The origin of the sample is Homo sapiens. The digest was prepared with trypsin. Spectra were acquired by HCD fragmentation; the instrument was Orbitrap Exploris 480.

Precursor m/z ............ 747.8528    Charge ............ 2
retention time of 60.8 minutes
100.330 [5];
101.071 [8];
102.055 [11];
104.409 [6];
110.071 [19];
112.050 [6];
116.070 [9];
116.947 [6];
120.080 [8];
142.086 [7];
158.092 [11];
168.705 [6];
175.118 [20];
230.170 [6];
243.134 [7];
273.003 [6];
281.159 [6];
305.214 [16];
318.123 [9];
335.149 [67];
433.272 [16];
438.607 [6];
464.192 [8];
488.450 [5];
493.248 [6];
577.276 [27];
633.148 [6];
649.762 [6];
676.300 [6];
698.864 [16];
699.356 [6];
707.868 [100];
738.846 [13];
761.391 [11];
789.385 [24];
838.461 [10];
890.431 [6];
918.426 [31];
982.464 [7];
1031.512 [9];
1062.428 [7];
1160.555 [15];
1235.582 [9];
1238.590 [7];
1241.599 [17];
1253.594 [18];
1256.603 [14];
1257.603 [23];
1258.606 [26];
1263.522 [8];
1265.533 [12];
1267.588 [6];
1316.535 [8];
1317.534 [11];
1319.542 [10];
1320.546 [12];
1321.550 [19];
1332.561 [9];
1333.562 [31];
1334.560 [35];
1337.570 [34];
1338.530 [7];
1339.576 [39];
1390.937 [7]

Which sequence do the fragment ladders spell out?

Taking the precursor at m/z 747.8528 with its charge of 2+, we get a neutral mass of 1493.691 Da.

y series, reading in from the C-terminus, initial value water plus a proton (19.018):
y1 175.118: +156.100 = R
y2 335.149: +160.031 = C(+57.02)
y3 464.192: +129.043 = E
y4 577.276: +113.084 = L/I
y 1062.428: +485.152 = residues left unassigned
Subtract the last y ion from the whole peptide (MH+): 432.27 = Q with the terminal +304.21

Here is the b series, read from the N-terminus and starting from a proton (1.007):
b1 433.272: +432.265 = Q with the terminal +304.21
b2 676.300: +243.028 = Y(+79.97)
b3 789.385: +113.085 = L/I
b4 918.426: +129.041 = E
b5 1031.512: +113.086 = L/I
b6 1160.555: +129.043 = E
Subtract the last b ion from the whole peptide (MH+, less water): 316.13 = a gap that fits C(+57.02) + R (order open)

The peptide that matches is (tmtpro)-QY(ph)LELEC(cam)R, with a calculated mass of 1493.691 Da. Telling L from I takes more than these masses.

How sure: secure, 99%
Explained peaks: 101.07 is imm Q; 102.06 is imm E; 158.09 is y1-NH3; 175.12 is y1; 305.21 is whole tag; 318.12 is y2-NH3; 335.15 is y2; 433.27 is b1; 464.19 is y3; 577.28 is y4; 676.30 is b2; 698.86 is parent-H3PO4++; 738.85 is parent-H2O++; 761.39 is a3; 789.39 is b3; 890.43 is a4; 918.43 is b4; 1031.51 is b5; 1062.43 is y7; 1160.56 is b6